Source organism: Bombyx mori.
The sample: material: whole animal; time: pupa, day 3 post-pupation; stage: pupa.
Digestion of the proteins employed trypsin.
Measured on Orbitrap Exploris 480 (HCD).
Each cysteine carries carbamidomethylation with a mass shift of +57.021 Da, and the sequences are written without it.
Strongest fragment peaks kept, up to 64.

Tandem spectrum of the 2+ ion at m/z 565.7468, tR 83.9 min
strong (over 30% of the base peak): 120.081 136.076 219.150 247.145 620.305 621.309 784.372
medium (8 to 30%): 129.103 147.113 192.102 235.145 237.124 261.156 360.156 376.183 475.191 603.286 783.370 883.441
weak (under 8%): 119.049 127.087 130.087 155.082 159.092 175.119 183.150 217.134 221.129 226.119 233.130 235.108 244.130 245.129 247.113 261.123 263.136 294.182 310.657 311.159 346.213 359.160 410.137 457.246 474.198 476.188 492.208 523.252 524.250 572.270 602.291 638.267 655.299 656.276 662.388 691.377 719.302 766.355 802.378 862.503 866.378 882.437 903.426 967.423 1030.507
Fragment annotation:
| m/z | ion |
|---|---|
| 120.081 | F immonium |
| 136.076 | Y immonium |
| 129.103 | y1-H2O |
| 360.156 | y5++ |
| 147.113 | y1 |
| 237.124 | a2 |
| 802.378 | y6-CH4SO |
| 866.378 | y6 |
| 130.087 | y1-NH3 |
| 903.426 | y7-CH4SO |
| 572.270 | y4 |
| 967.423 | y7 |
| 719.302 | y5 |
| 457.246 | y3 |
| 294.182 | y2 |
| 410.137 | int. FM(ox)D |
Potential peptides:
1. YTFM(ox)DYFK, probability 99%
Modifications: oxidation on M4 | Chemical formula: C55H71N9O15S | Monoisotopic mass: 1129.4790 Da | Intensity explained: 30% | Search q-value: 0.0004 | Taxon: Bombyx mori | Residues the ladder does not order: none